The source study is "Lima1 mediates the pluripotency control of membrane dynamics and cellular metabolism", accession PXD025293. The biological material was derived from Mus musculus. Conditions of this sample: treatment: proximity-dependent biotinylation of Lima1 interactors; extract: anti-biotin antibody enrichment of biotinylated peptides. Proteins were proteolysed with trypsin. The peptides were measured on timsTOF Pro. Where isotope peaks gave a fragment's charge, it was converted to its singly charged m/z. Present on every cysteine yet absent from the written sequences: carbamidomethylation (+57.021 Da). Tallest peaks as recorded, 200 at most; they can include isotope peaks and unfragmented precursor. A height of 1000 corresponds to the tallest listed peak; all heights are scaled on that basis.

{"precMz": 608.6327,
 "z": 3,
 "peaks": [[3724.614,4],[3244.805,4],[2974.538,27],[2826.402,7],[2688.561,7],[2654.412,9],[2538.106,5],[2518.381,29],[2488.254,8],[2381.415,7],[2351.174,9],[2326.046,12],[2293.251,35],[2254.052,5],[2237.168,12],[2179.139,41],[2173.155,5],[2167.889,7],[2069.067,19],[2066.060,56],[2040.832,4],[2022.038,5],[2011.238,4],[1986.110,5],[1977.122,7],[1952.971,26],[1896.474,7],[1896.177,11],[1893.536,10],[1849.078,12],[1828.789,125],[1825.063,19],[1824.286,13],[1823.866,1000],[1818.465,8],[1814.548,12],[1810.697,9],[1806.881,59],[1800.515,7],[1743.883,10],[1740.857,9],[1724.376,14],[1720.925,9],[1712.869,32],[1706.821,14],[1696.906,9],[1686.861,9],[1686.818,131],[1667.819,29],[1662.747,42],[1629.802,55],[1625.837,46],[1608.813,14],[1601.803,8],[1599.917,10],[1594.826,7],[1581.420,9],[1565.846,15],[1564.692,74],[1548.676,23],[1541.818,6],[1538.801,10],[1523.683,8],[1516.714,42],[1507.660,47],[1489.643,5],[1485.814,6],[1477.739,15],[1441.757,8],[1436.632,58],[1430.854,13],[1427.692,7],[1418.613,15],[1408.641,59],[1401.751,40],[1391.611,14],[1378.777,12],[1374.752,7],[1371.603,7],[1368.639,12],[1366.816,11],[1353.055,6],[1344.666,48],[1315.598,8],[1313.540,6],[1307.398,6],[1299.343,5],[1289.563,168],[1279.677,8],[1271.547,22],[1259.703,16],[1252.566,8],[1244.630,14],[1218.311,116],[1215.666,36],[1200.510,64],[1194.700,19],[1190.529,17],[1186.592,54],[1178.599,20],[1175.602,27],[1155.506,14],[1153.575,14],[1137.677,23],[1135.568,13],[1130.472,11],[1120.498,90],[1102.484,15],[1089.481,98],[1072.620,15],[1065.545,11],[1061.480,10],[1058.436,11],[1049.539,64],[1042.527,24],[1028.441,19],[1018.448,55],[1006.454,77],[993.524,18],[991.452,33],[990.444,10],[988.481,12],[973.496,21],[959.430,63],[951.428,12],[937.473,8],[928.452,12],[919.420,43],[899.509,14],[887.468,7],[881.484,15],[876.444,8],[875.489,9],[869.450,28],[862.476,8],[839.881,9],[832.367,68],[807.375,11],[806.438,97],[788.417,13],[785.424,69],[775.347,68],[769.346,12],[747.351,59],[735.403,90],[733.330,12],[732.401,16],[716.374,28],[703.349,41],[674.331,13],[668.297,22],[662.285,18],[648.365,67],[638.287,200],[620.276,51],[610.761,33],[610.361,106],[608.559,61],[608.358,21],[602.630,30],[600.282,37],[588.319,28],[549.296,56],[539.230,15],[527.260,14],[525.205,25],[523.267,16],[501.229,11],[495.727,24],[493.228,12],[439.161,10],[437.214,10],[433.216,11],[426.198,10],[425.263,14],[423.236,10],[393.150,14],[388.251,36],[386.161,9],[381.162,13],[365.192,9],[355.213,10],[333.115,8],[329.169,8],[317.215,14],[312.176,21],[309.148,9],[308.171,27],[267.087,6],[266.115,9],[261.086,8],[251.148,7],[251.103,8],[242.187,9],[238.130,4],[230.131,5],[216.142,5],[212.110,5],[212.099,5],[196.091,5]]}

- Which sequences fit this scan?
  HGLGDTGHGWAEAFAGIK
P(correct): 99%

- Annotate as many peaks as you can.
  y(3) at 317.215; y(4) at 388.251; y(7) at 735.403; y(8) at 806.438; y(10) at 1049.539; y(11) at 1186.592; y(13) at 1344.666; y(15) at 1516.714; y(16) at 1629.802; y(17) at 1686.818; b(3) at 308.171; b(4) at 365.192; b(7) at 638.287; b(8) at 775.347; b(9) at 832.367; b(10) at 1018.448; b(11) at 1089.481; b(13) at 1289.563; b(14) at 1436.632; b(15) at 1507.660; b(16) at 1564.692; y(2)-H2O at 242.187; b(7)-H2O at 620.276; b(12)-H2O at 1200.510; b(13)-H2O at 1271.547; b(14)-H2O at 1418.613; b(15)-H2O at 1489.643; a(8) at 747.351; a(14) at 1408.641; p-H2O(3+) at 602.630; p at 1823.866

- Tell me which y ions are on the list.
  y3, y4, y7, y8, y10, y11, y13, y15, y16 and y17.

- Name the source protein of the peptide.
  Acyl-protein thioesterase 1 (Lypla1, P97823), residues 28 to 45.

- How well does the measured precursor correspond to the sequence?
  The calculated m/z comes out at 608.6323, for an error of +0.7 ppm.

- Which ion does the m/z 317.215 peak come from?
  The identity of the m/z 317.215 peak is y(3): the last 3 residues (GIK), charge 1+.